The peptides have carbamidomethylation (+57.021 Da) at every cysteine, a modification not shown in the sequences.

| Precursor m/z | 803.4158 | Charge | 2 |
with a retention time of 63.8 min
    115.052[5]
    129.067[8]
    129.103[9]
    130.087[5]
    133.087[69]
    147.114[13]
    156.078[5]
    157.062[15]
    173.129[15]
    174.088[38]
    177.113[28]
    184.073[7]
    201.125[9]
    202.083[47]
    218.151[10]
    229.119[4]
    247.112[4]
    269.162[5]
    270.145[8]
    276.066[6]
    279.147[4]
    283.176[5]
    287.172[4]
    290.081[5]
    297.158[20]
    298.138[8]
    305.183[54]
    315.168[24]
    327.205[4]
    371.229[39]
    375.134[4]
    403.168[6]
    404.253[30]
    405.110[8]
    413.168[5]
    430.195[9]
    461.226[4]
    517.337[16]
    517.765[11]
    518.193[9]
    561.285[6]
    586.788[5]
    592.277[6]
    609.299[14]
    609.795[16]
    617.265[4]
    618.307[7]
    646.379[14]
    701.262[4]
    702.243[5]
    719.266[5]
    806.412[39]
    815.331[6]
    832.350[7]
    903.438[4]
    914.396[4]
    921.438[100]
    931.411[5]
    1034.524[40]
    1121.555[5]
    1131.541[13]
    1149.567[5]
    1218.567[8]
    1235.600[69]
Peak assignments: y1 at 147.11, y2 at 218.15, y3 at 305.18, y4 at 404.25, y5 at 517.34, y6 at 646.38, y7 at 806.41, y8 at 921.44, y8^2 at 461.23, y9 at 1034.52, y9^2 at 517.77, y10 at 1121.56, y10^2 at 561.29, y11 at 1235.60, y11^2 at 618.31, b2 at 201.13, b3 at 371.23, y1-H2O at 129.10, y1-NH3 at 130.09, y3-H2O at 287.17, y11-NH3 at 1218.57, y11-H2O^2 at 609.30, y11-NH3^2 at 609.80, a2 at 173.13, int NS-CO at 174.09, int NS-H2O at 184.07, int NS at 202.08, int LD at 229.12, int DC at 276.07, int CE at 290.08, int NSL-H2O at 297.16, int NSL at 315.17, int CEI at 403.17, int DCE at 405.11, int NSLD at 430.20, int LDCE at 518.19
Proposed peptides:
1. LSK(ac)NSLDCEIVSAK (80%)
2. (ac)-LSKNSLDCEIVSAK (15%)
Source protein: Adenylyl cyclase-associated protein 1 (CAP1, Q01518) | Location: 420-433 | Precursor neutral mass: 1604.817 Da

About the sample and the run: In terms of species, the sample is from Homo sapiens. Experimental condition: method: Q Exactive, LC-MS/MS. Peptide fragmentation: HCD.